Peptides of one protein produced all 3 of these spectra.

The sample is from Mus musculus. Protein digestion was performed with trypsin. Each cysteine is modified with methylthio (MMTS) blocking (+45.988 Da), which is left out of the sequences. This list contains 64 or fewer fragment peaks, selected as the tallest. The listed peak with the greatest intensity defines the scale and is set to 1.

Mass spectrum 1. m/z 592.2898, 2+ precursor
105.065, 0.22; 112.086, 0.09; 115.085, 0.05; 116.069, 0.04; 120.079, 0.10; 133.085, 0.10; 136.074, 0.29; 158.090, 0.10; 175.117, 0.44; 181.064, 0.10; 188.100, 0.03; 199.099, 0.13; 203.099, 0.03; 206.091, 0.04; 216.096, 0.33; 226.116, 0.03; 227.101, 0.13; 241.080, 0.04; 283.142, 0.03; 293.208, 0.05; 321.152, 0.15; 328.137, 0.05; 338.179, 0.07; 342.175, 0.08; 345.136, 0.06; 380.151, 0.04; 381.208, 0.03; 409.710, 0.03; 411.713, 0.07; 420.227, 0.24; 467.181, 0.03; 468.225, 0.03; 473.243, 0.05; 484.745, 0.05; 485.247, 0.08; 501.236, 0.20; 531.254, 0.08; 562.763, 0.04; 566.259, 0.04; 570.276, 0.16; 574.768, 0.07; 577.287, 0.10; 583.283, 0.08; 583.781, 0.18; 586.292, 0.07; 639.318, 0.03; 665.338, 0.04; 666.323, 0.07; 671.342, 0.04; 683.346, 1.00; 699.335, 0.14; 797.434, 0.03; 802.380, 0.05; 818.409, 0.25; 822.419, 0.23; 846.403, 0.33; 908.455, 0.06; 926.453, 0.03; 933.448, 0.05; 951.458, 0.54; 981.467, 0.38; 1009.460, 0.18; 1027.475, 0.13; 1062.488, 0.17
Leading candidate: SQERPTFYR (0.99)
Identified fragments: 112.086 (immonium R-17) | 120.079 (immonium F) | 136.074 (immonium Y) | 158.090 (y1-17) | 175.117 (y1) | 188.100 (a2) | 216.096 (b2) | 321.152 (y2-17) | 338.179 (y2) | 342.175 (y5^2+) | 345.136 (b3) | 411.713 (y6-17^2+) | 420.227 (y6^2+) | 468.225 (y3-17) | 473.243 (a4) | 484.745 (y7^2+) | 485.247 (y3) | 501.236 (b4) | 583.283 (p-18^2+) | 583.781 (p-17^2+) | 586.292 (y4) | 665.338 (y5-18) | 666.323 (y5-17) | 671.342 (a6) | 683.346 (y5) | 699.335 (b6) | 818.409 (a7) | 822.419 (y6-17) | 846.403 (b7) | 951.458 (y7-17) | 981.467 (a8) | 1009.460 (b8)

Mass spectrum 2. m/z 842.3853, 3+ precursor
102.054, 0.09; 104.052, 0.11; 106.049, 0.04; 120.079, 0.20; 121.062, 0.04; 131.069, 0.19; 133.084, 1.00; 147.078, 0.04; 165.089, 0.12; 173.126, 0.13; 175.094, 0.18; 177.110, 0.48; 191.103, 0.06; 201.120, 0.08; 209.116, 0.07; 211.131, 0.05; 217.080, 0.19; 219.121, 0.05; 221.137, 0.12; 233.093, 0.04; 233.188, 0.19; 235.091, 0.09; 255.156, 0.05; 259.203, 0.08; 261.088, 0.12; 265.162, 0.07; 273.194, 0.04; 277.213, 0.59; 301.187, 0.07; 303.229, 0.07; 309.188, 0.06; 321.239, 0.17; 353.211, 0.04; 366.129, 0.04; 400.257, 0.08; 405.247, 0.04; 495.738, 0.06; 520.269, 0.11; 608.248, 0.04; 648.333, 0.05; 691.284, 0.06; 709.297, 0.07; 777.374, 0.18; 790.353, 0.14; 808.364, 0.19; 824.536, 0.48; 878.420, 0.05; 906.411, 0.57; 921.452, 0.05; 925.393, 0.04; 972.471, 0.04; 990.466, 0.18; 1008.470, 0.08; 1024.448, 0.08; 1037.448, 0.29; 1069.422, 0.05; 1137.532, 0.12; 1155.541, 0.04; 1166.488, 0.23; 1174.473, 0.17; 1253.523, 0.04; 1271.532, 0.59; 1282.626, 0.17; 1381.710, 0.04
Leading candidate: SLTYDEVISFVPPPLDQEEMES (0.99)
Identified fragments: 102.054 (immonium E) | 104.052 (immonium M) | 106.049 (y1) | 120.079 (immonium F) | 173.126 (a2) | 201.120 (b2) | 217.080 (y2-18) | 235.091 (y2) | 366.129 (y3) | 405.247 (internal-PPPL) | 520.269 (internal-PPPLD) | 648.333 (internal-PPPLDQ) | 691.284 (b6-18) | 709.297 (b6) | 790.353 (b7-18) | 808.364 (b7) | 921.452 (b8) | 990.466 (b9-18) | 1008.470 (b9) | 1137.532 (b10-18) | 1155.541 (b10) | 1174.473 (y10) | 1253.523 (y11-18) | 1271.532 (y11)

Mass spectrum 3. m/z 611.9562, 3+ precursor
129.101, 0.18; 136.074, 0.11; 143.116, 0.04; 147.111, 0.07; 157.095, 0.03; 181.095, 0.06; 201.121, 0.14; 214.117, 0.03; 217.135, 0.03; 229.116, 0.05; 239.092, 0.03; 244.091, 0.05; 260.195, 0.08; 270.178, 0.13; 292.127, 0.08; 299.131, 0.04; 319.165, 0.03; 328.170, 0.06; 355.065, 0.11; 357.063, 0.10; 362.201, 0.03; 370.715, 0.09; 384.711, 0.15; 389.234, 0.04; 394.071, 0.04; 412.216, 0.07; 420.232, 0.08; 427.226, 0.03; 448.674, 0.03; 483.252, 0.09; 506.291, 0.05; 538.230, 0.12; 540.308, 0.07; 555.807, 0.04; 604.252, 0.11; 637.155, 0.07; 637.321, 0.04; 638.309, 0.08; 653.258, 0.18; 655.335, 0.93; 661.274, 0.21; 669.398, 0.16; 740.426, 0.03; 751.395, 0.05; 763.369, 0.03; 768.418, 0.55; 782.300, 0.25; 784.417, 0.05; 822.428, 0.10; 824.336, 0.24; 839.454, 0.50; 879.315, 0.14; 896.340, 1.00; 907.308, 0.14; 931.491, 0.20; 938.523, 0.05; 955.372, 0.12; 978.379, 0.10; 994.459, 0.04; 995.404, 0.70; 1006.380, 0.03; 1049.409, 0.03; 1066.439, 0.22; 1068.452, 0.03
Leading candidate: DLKPSNLAVNEDCELK (0.99)
Identified fragments: 129.101 (y1-18) | 147.111 (y1) | 201.121 (a2) | 214.117 (internal-VN) | 229.116 (b2) | 244.091 (internal-NE) | 260.195 (y2) | 299.131 (internal-PSN) | 319.165 (b6-18^2+) | 328.170 (b6^2+) | 384.711 (b7^2+) | 389.234 (y3) | 394.071 (internal-EDC) | 412.216 (internal-PSNL) | 420.232 (b8^2+) | 427.226 (internal-KPSN) | 448.674 (y7^2+) | 483.252 (internal-PSNLA) | 538.230 (y4) | 637.321 (b6-18) | 638.309 (b6-17) | 653.258 (y5) | 655.335 (b6) | 740.426 (a7) | 751.395 (b7-17) | 768.418 (b7) | 782.300 (y6) | 822.428 (b8-17) | 839.454 (b8) | 879.315 (y7-17) | 896.340 (y7) | 938.523 (b9) | 978.379 (y8-17) | 995.404 (y8) | 1049.409 (y9-17) | 1066.439 (y9)

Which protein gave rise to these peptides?
Mitogen-activated protein kinase 14 (Mapk14, P47811).

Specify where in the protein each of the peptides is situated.
SQERPTFYR (2-10), DLKPSNLAVNEDCELK (150-165), SLTYDEVISFVPPPLDQEEMES (339-360).

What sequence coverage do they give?
13% coverage, from 47 of 360 residues.